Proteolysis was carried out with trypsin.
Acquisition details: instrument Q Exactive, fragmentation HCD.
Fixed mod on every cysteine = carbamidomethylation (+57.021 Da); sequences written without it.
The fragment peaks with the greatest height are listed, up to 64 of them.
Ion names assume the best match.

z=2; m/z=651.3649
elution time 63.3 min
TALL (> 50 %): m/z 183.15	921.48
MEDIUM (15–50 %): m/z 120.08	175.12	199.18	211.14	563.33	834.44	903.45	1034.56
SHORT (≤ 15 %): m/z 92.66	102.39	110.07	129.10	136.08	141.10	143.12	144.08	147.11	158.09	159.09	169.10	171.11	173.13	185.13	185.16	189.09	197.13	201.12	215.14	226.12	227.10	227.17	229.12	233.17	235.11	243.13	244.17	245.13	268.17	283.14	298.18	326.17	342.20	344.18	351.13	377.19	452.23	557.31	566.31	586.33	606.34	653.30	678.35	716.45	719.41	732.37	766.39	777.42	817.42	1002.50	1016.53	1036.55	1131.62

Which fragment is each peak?
ion	m/z
y1	175.12
y4	563.33
y5	678.35
y6	777.42
y7	834.44
y8	921.48
y9	1034.56
y10	1131.62
y10++	566.31
b2	171.11
b3	268.17
y1-NH3	158.09
y7-NH3	817.42
y10-H2O++	557.31
a2	143.12
internal-AP-CO	141.10
internal-AP	169.10
internal-LS-CO	173.13
internal-PL-CO	183.15
internal-LS	201.12
internal-PL	211.14
internal-PLS	298.18
F immonium	120.08

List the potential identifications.
VAPLSGVDFQLR (99%)